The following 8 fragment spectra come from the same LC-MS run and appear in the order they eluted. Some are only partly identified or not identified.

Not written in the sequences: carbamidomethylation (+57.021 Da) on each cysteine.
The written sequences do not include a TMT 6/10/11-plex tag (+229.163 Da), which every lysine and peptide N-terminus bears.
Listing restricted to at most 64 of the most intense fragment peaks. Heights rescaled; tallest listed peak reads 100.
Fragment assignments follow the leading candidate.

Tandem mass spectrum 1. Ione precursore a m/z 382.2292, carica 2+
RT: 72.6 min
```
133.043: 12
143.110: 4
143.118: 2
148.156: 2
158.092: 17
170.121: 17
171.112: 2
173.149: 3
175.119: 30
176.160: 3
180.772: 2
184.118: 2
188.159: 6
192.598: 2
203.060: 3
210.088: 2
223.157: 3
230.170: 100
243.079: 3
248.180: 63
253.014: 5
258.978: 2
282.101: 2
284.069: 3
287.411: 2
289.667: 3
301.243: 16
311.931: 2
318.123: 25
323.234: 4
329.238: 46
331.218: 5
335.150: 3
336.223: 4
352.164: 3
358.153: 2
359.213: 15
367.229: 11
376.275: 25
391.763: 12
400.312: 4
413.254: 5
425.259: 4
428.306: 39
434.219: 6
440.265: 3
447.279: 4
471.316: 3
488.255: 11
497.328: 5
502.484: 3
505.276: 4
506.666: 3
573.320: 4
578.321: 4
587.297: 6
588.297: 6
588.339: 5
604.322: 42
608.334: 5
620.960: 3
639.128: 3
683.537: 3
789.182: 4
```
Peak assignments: none made
Top hit: no reliable match

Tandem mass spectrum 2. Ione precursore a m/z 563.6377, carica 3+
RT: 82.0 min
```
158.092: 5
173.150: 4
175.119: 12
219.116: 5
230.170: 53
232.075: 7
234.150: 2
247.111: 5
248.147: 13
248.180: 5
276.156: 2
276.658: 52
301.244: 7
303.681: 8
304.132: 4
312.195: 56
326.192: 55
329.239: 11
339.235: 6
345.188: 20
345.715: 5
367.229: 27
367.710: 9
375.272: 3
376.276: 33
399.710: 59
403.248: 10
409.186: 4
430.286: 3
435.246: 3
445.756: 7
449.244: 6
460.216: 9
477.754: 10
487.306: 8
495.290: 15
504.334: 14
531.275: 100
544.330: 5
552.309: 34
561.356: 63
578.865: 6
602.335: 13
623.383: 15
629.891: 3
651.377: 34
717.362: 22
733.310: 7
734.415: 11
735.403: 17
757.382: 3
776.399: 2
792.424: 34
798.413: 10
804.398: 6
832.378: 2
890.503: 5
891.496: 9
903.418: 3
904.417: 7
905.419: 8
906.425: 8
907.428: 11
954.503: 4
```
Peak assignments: none made
Top hit: unassigned

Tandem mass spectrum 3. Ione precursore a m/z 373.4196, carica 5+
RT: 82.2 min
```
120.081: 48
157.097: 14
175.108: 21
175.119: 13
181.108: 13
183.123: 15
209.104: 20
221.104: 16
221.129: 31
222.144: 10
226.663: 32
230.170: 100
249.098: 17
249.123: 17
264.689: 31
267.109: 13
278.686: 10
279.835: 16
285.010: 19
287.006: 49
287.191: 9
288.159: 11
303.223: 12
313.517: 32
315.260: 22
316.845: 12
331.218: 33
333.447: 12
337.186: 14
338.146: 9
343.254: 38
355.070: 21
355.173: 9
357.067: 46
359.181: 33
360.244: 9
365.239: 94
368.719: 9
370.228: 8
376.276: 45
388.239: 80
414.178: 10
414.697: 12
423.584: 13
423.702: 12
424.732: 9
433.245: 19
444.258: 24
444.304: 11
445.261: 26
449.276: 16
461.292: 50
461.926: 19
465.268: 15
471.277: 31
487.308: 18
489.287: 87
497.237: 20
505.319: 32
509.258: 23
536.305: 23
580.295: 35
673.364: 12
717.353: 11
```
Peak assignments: none made
Top hit: no peptide assigned

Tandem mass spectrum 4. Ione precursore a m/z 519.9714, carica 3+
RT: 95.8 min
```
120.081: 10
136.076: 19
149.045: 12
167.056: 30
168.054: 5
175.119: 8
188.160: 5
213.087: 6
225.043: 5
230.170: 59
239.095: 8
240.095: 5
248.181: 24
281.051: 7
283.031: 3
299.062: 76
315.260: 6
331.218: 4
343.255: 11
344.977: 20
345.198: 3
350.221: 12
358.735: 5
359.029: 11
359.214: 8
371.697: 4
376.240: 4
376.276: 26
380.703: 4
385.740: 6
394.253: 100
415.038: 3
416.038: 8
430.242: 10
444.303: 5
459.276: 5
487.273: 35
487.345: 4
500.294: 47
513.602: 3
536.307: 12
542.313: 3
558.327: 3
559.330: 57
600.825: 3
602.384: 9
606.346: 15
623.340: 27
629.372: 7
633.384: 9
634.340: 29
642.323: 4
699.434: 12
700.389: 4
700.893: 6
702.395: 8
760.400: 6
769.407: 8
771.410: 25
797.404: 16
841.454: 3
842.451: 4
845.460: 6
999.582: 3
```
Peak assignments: none made
Top hit: no confident match

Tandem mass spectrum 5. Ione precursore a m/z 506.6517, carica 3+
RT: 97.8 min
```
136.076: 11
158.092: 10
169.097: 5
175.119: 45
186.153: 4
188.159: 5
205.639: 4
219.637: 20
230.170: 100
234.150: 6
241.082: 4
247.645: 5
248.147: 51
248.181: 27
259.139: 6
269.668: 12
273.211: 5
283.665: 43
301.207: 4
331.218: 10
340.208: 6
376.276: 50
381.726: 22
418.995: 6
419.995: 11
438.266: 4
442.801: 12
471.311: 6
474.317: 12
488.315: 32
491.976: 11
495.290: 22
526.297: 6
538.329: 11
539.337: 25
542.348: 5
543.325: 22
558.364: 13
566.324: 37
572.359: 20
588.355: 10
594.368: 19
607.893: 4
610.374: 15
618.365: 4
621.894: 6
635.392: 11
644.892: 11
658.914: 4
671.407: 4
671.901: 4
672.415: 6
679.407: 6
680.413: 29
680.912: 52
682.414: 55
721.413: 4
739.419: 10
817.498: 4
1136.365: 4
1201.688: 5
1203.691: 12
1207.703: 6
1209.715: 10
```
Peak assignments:
158.092	y1-NH3
175.119	y1
230.170	intact tag
259.139	y2-NH3
331.218	b1
488.315	b5++
526.297	y5-NH3
543.325	y5
572.359	b7++
594.368	y9++
618.365	b4
621.894	b8++
672.415	b9++
Top hit: TSSLKPAVTR (prob. 0.80); anything else (prob. 0.20)

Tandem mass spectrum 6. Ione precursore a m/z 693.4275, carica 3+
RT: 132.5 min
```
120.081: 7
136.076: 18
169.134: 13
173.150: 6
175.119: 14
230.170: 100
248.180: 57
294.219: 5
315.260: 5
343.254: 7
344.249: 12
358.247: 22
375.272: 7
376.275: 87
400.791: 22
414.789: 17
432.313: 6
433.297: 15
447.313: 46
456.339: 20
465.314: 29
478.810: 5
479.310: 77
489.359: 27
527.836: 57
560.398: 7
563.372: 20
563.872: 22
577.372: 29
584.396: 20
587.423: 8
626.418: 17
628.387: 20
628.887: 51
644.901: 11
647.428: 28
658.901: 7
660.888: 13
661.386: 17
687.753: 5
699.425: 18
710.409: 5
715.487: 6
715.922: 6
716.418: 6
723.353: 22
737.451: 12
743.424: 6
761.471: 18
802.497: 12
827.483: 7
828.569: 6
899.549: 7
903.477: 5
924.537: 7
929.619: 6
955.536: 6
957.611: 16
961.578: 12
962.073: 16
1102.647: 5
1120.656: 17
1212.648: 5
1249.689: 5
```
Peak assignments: none made
Top hit: not identified
Part of the spectrum fits: LIQDQQEQIQHLK (3+), giving y1 376.275, b2 456.339, y2 489.359, b3 584.396, y3 626.418, b4 699.425, b5 827.483, b6 955.536, b8 1212.648

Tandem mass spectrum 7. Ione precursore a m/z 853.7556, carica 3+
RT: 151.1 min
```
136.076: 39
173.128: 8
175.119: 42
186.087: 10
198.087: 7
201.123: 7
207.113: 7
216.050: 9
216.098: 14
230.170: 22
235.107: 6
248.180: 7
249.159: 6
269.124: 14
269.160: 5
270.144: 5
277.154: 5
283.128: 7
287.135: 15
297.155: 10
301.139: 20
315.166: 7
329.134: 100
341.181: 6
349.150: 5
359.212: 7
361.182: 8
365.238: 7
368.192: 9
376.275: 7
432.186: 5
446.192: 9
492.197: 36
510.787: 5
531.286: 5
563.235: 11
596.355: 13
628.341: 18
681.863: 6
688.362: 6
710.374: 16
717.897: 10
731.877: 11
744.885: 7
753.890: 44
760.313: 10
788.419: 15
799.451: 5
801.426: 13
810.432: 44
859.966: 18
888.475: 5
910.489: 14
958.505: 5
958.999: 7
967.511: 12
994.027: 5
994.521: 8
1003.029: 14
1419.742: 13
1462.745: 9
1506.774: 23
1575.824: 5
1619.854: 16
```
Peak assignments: none made
Top hit: unidentified

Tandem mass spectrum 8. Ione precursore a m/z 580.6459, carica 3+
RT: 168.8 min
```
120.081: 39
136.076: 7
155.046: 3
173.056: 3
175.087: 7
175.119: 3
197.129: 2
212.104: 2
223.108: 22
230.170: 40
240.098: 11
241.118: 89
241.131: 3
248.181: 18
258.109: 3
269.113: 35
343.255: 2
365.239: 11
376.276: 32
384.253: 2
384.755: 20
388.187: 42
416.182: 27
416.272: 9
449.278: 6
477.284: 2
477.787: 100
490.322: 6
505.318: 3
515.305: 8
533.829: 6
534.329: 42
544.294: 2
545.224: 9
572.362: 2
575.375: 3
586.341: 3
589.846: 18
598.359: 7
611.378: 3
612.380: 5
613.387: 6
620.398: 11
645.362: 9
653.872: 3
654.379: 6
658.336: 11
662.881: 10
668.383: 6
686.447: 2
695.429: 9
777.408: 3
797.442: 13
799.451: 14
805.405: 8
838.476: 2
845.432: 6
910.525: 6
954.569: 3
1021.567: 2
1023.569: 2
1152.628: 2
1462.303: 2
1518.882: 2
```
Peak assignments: none made
Top hit: unidentified

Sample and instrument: Sample origin: Homo sapiens. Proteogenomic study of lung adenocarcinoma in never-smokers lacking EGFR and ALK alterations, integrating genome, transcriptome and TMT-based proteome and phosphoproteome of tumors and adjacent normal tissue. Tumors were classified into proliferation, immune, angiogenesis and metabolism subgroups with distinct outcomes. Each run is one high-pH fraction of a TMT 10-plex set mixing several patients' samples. The sample: material: lung tissue; clinical group: never-smoker lung adenocarcinoma without EGFR or ALK alteration; extract: tryptic peptides, high-pH reversed-phase fraction, global proteome; fraction: 19. Proteolysis: trypsin. Fragmentation: HCD; instrument: Q Exactive.